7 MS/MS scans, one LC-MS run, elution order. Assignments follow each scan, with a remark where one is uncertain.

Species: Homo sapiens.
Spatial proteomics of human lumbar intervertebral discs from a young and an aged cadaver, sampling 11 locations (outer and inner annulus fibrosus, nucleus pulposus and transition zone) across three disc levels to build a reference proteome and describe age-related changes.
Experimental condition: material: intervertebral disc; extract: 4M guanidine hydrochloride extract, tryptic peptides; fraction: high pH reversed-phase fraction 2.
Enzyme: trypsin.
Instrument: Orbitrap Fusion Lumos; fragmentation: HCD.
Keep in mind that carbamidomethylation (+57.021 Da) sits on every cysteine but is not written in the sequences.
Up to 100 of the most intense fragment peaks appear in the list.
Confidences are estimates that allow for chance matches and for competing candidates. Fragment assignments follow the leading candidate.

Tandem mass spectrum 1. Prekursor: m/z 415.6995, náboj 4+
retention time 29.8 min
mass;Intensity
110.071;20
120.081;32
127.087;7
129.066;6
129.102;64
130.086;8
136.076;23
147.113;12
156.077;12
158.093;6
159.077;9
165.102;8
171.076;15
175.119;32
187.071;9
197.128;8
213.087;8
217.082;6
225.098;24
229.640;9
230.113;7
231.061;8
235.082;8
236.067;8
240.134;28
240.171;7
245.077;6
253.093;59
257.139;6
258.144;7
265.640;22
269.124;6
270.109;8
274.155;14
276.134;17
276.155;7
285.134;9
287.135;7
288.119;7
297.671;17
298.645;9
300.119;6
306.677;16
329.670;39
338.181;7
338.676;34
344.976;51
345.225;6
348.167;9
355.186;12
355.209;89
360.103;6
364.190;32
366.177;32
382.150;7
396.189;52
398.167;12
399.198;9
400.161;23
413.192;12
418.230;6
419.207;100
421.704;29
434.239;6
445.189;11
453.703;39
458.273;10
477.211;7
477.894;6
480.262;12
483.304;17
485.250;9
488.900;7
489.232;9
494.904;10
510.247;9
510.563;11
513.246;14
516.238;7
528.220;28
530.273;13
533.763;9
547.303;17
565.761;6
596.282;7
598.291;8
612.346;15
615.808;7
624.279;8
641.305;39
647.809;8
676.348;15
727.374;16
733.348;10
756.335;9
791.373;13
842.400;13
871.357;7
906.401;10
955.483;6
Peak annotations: y1 175.119 | y3 419.207 | y4 547.303 | y4(2+) 274.155 | y5 676.348 | y5(2+) 338.676 | y6 791.373 | y6(2+) 396.189 | y7 906.401 | y7(2+) 453.703 | y8(2+) 510.247 | y10(2+) 647.809 | y11(3+) 477.894 | y12(3+) 516.238 | b3 366.177 | b4 513.246 | b5 641.305 | y1-NH3 158.093 | y3-CH4SO 355.209 | y4-CH4SO 483.304 | y4-NH3 530.273 | y4-NH3(2+) 265.640 | y5-CH4SO 612.346 | y5-CH4SO(2+) 306.677 | y5-H2O(2+) 329.670 | y6-CH4SO 727.374 | y6-CH4SO(2+) 364.190 | y7-CH4SO 842.400 | y7-CH4SO(2+) 421.704 | y7-NH3(2+) 445.189 | y8-CH4SO 955.483 | y9-NH3(2+) 565.761 | y10-CH4SO(2+) 615.808 | b3-H2O 348.167 | b5-NH3 624.279 | a3 338.181 | a4 485.250 | int DN[+0.9840]E 360.103 | int DHF 400.161 | int HFQ 413.192 | int DHFQ 528.220 | immonium H 110.071 | immonium F 120.081
Sequences that fit: {"IDHFQLDN[+0.9840]EKPM[+15.9949]R": "70%", "IDHFQLDN[+0.9840]EKP[+15.9949]MR": "25%"}
These differ only in where the modification sits.
Protein's organism: Homo sapiens

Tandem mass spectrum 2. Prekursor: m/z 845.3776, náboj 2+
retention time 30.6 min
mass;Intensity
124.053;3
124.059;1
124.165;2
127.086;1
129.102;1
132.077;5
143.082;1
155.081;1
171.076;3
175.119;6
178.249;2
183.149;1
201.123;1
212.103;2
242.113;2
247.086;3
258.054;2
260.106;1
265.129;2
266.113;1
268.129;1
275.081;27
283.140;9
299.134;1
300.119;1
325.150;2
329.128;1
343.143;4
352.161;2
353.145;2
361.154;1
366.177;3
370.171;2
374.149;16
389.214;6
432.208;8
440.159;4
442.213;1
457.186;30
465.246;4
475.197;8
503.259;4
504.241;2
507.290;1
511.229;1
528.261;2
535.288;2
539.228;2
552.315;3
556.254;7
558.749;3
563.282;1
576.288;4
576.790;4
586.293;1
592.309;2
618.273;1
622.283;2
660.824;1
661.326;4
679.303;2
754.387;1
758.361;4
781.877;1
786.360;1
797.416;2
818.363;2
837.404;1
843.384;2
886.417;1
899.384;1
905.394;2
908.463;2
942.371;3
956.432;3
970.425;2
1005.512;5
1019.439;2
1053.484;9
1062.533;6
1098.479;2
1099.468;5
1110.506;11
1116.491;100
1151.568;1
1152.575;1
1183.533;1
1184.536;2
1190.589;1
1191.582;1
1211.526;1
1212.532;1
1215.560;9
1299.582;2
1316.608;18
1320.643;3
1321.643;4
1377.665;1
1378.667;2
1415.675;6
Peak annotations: y1 175.119 | y3 389.214 | y4 504.241 | y7 818.363 | y8 905.394 | y9 1019.439 | y10 1116.491 | y10(2+) 558.749 | y11 1215.560 | y12 1316.608 | y13 1415.675 | b2 275.081 | b3 374.149 | b4 475.197 | y10-H2O 1098.479 | y10-NH3 1099.468 | y12-NH3 1299.582 | b2-NH3 258.054 | b4-H2O 457.186 | b5-H2O 556.254 | a2 247.086 | int VT 201.123 | int PN 212.103 | int CV 260.106 | int PNS 299.134 | int CVT-H2O 343.143 | int CVT 361.154
Sequences that fit: {"NCVTVPNSGQEDVDR": "99%"}
Formula: C66H108N22O28S | Precursor error: -1.0 ppm | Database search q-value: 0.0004 | Protein's organism: Homo sapiens | Specificity: one end was not made by the enzyme | Order not shown by the fragments: N1-C2, G9-E11, V13-D14

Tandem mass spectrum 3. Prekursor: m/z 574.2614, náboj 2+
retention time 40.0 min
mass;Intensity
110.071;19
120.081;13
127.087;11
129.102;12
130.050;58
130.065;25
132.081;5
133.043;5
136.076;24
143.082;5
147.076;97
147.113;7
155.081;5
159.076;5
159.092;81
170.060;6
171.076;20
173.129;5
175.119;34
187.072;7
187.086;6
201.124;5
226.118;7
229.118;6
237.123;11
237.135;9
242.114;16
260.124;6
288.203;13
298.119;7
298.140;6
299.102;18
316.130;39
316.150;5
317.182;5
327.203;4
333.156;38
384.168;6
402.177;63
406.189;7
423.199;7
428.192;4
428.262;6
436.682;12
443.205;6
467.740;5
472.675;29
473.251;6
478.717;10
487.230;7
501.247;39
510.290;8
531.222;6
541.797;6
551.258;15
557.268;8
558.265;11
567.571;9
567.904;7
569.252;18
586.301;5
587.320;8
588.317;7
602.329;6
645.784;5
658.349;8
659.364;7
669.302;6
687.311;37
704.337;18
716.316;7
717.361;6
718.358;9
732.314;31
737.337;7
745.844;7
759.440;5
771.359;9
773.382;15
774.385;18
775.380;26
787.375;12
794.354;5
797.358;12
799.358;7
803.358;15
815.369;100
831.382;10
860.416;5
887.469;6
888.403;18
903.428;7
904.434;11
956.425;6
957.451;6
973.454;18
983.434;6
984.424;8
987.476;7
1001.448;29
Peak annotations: y1 147.076 | y2 333.156 | b3 402.177 | b4 501.247 | b5 558.265 | b6 687.311 | b7 815.369 | b8 1001.448 | y1-NH3 130.050 | y2-NH3 316.130 | y3-H2O 443.205 | b3-H2O 384.168 | b6-H2O 669.302 | b7-H2O 797.358 | b8-H2O 983.434 | b8-NH3 984.424 | a2 237.123 | a4 473.251 | a7 787.375 | a8 973.454 | int GE-CO 159.076 | int GE 187.072 | int HV 237.135 | int HVGE 423.199 | immonium H 110.071 | immonium Y 136.076 | immonium W 159.092
Sequences that fit: {"TYHVGEQWQ": "99%"}
Formula: C52H70N14O16 | Precursor error: -1.0 ppm | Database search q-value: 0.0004 | Protein's organism: Homo sapiens | Specificity: one end was not made by the enzyme | Order not shown by the fragments: T1-H3

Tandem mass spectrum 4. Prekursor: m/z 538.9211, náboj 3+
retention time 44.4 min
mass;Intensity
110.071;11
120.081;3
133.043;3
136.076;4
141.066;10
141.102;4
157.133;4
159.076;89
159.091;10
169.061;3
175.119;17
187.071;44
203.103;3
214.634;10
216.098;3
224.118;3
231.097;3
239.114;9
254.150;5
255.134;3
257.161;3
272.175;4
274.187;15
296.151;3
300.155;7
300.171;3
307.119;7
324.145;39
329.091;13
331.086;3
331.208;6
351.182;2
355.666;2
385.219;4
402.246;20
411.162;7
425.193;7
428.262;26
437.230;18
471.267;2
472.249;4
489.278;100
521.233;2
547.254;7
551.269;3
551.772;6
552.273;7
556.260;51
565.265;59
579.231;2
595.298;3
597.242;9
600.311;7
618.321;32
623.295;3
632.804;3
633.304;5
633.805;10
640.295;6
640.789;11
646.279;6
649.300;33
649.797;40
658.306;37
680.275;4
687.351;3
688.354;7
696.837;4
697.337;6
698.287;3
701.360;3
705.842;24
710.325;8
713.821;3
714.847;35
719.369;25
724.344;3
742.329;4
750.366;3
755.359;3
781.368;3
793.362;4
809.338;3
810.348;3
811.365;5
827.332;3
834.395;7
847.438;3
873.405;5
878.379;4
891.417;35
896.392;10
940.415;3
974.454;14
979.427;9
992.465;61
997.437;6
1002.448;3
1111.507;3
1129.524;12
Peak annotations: y1 175.119 | y2 274.187 | y3 402.246 | y4 489.278 | y5 618.321 | y6 719.369 | y7 834.395 | y8 891.417 | y9 992.465 | y10 1129.524 | y10(2+) 565.265 | y11(2+) 658.306 | y12(2+) 714.847 | y13(2+) 750.366 | b2 187.071 | b3 300.155 | b5 623.295 | b6 724.344 | b7 781.368 | b8 896.392 | b9 997.437 | y2-NH3 257.161 | y3-NH3 385.219 | y4-H2O 471.267 | y4-NH3 472.249 | y5-H2O 600.311 | y6-H2O 701.360 | y6-H2O(2+) 351.182 | y8-H2O 873.405 | y9-H2O 974.454 | y10-H2O 1111.507 | y10-H2O(2+) 556.260 | y11-H2O(2+) 649.300 | y11-NH3(2+) 649.797 | y12-H2O(2+) 705.842 | b2-H2O 169.061 | b8-H2O 878.379 | b9-H2O 979.427 | a2 159.076 | a5 595.298 | int TE-CO 203.103 | int SQ 216.098 | int TE 231.097 | int HT 239.114 | int LW-CO 272.175 | int WH-CO 296.151 | int LW 300.171 | int WH 324.145 | int HTGD 411.162 | int WHT 425.193 | int LWH 437.230 | immonium H 110.071 | immonium W 159.091
Sequences that fit: {"N[+0.9840]ALWHTGDTESQVR": "99%"}
Formula: C68H103N21O25 | Precursor error: -1.2 ppm | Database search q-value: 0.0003 | Protein's organism: Homo sapiens | Order not shown by the fragments: none

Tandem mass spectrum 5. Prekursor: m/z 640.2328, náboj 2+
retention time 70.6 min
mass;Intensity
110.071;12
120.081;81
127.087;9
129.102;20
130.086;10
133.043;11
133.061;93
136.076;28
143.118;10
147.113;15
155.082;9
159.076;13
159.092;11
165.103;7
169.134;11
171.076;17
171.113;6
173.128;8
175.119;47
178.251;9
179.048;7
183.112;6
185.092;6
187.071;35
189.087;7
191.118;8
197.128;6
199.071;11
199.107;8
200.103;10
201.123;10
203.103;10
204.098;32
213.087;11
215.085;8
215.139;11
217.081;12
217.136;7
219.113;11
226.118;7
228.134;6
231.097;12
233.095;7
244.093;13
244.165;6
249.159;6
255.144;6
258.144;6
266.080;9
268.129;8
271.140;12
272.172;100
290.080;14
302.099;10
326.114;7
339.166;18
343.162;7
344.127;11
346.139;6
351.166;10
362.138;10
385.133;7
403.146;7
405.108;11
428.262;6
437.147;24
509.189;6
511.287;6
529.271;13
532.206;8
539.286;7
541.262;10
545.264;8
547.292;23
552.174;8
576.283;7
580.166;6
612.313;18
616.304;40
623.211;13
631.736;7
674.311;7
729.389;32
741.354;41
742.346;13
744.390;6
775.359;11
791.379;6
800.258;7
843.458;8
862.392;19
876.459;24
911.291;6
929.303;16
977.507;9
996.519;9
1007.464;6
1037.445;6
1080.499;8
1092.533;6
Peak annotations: y1 133.061 | y2 204.098 | y3 351.166 | b2 233.095 | b3 362.138 | b6 800.258 | b7 929.303 | y2-NH3 187.071 | y5-NH3 623.211 | b2-H2O 215.085 | b3-H2O 344.127 | b7-H2O 911.291 | int DCE 405.108 | int CEF 437.147 | int TEYD 509.189 | int DCEF 552.174 | immonium F 120.081 | immonium C(cam) 133.043 | immonium Y 136.076
Sequences that fit: {"MTEYDCEFAN": "99%"}
Formula: C53H74N12O21S2 | Precursor error: -1.8 ppm | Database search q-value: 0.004 | Protein's organism: Homo sapiens | Specificity: one end was not made by the enzyme | Order not shown by the fragments: M1-T2, Y4-C6

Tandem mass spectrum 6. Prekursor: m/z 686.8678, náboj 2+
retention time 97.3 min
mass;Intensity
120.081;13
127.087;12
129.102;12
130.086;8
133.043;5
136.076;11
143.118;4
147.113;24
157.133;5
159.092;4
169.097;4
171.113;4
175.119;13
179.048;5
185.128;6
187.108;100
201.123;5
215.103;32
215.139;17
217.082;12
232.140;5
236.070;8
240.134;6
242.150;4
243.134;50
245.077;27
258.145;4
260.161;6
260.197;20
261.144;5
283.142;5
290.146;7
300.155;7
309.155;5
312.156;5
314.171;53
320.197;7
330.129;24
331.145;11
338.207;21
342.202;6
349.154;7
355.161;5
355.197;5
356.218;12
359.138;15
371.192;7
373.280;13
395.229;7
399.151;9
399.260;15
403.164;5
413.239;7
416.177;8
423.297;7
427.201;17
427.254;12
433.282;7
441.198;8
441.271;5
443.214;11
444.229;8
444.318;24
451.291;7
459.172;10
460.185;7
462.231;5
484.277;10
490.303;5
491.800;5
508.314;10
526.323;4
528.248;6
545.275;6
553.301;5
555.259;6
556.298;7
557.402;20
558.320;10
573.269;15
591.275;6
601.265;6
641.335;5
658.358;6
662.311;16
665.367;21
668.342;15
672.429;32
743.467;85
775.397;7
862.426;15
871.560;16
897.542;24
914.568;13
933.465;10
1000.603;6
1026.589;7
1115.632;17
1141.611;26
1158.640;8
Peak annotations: y1 147.113 | y2 260.197 | y3 373.280 | y4 444.318 | y5 557.402 | y6 672.429 | y7 743.467 | y8 914.568 | y10 1158.640 | b2 215.103 | b3 330.129 | b4 459.172 | y1-H2O 129.102 | y1-NH3 130.086 | y8-NH3 897.542 | y9-NH3 1026.589 | y10-NH3 1141.611 | a2 187.108 | int ADI 300.155 | int ADIA 371.192 | int DIAL 413.239 | int DEK[+43.0058] 416.177
Sequences that fit: {"DVDEK[+43.0058]ADIALIK": "90%"}
Formula: C59H101N15O22 | Precursor error: -2.6 ppm | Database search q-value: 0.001 | Protein's organism: Homo sapiens | Order not shown by the fragments: D1-V2

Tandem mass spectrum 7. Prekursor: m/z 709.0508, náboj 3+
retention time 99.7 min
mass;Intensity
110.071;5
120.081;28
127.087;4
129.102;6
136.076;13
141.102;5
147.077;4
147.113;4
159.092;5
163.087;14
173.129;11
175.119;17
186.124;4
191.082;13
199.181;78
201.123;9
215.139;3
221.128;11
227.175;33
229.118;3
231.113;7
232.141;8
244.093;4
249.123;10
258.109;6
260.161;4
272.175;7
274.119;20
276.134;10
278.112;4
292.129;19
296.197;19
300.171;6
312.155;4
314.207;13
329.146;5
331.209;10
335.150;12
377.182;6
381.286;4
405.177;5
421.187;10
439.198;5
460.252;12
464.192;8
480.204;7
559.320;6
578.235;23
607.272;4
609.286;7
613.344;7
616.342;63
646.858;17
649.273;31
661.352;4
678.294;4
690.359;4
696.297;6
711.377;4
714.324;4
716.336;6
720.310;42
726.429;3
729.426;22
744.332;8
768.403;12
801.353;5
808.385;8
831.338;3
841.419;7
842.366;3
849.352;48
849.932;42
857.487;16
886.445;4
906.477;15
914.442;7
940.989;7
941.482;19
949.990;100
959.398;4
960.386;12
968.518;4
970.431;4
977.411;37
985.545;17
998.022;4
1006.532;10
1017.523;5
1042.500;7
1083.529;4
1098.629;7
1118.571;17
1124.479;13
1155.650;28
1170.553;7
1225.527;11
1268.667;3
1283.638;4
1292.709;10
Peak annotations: y1 175.119 | y2 232.141 | y3 331.209 | y4 460.252 | y5 559.320 | y6 616.342 | y7 729.426 | y8 857.487 | y9 985.545 | y10 1098.629 | y11 1155.650 | y12 1292.709 | y12(2+) 646.858 | y13(2+) 711.377 | y14(2+) 768.403 | y15(2+) 849.932 | y16(2+) 906.477 | y17(2+) 949.990 | y18(2+) 1006.532 | b2 227.175 | b3 314.207 | b11 1268.667 | y9-NH3 968.518 | y15-NH3(2+) 841.419 | y17-H2O(2+) 940.989 | y17-NH3(2+) 941.482 | y18-NH3(2+) 998.022 | b3-H2O 296.197 | b12-NH3(2+) 690.359 | a2 199.181 | int LS-CO 173.129 | int LS 201.123 | int VE 229.118 | int NE 244.093 | int YN 278.112 | immonium H 110.071 | immonium Y 136.076
Sequences that fit: {"LLSIYNEHGIQQIGVEVGR": "99%"}
Formula: C94H153N27O29 | Precursor error: -1.0 ppm | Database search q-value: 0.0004 | Protein's organism: Homo sapiens | Specificity: one end was not made by the enzyme | Order not shown by the fragments: none